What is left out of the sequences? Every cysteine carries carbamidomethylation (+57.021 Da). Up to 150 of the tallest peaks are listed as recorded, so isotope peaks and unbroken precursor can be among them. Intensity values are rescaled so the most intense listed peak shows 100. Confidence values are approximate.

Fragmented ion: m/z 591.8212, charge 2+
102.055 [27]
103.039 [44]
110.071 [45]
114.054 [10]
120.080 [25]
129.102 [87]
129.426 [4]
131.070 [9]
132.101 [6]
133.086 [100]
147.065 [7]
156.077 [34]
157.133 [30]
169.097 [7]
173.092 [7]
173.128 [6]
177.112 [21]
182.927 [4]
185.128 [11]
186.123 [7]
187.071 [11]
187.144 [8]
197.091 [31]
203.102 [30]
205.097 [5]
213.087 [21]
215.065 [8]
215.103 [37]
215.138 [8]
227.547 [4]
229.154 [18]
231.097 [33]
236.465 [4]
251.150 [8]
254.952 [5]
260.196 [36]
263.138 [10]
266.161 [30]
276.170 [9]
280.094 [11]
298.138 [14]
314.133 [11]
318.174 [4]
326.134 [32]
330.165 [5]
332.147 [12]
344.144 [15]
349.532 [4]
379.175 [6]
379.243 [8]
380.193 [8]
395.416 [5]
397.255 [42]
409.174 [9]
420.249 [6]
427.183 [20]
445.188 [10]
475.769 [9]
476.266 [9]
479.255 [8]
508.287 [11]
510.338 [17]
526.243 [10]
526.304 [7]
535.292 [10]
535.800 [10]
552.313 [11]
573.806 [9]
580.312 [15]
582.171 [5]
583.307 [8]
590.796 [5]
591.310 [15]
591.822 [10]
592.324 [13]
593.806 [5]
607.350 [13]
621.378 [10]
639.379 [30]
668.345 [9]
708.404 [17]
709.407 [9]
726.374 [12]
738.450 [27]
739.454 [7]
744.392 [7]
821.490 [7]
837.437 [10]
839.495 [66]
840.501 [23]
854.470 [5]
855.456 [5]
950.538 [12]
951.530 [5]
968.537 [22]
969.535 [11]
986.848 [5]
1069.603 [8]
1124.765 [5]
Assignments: 132.101: y1 | 260.196: y2 | 397.255: y3 | 510.338: y4 | 639.379: y5 | 738.450: y6 | 839.495: y7 | 420.249: y7^2+ | 968.537: y8 | 535.292: y9^2+ | 114.054: b1 | 215.103: b2 | 344.144: b3 | 445.188: b4 | 379.243: y3-H2O | 621.378: y5-H2O | 821.490: y7-H2O | 950.538: y8-H2O | 475.769: y8-H2O^2+ | 476.266: y8-NH3^2+ | 197.091: b2-H2O | 326.134: b3-H2O | 427.183: b4-H2O | 526.243: b5-H2O | 583.307: parent-NH3^2+ | 591.822: parent^2+ | 314.133: int TET-H2O | 330.165: int ETV | 332.147: int TET | 380.193: int ELH | 479.255: int VELH | 508.287: int ELHK | 102.055: imm. E | 110.071: imm. H | 592.324: parent^2+ 13C | 739.454: y6 13C | 840.501: y7 13C | 969.535: y8 13C
Plausible peptides:
  [Acetyl]-ATETVELHKL - 99%
Chemical formula: C52H87N13O18
Precursor error: -1.1 ppm
Matched intensity: 44%
Bonds covered: 9 of 9
Organism: Homo sapiens

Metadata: The analysed material came from Homo sapiens. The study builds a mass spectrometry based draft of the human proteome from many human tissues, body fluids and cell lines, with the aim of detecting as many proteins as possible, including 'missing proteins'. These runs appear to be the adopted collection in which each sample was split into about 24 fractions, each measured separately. Fragmentation was done with HCD.